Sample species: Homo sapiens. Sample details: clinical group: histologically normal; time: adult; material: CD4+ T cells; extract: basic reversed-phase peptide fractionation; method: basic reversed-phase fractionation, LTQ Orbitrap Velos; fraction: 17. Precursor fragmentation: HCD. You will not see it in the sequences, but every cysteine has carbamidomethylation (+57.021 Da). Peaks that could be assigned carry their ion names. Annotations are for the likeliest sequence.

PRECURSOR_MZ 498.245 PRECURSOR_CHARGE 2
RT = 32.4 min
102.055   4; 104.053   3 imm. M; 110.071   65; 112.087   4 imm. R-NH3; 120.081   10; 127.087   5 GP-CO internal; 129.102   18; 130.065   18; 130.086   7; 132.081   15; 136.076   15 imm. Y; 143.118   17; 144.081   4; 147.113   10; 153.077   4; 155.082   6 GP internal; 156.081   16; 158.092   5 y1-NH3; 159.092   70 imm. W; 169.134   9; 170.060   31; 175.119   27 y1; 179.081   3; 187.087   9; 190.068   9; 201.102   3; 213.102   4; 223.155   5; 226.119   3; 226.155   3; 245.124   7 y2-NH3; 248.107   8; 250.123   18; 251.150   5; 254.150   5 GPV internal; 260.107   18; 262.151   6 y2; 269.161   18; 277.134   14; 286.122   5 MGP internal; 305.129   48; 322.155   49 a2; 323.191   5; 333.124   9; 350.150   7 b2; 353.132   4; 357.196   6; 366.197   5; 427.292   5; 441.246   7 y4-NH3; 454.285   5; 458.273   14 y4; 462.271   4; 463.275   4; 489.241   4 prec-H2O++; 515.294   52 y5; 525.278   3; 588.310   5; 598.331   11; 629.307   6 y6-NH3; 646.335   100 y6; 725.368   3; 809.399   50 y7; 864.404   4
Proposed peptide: WYMGPVSR (99%)
Theoretical neutral mass: 994.4695 Da
Protein match: Crk-like protein (CRKL, P46109)
Measured neutral mass: 994.475 Da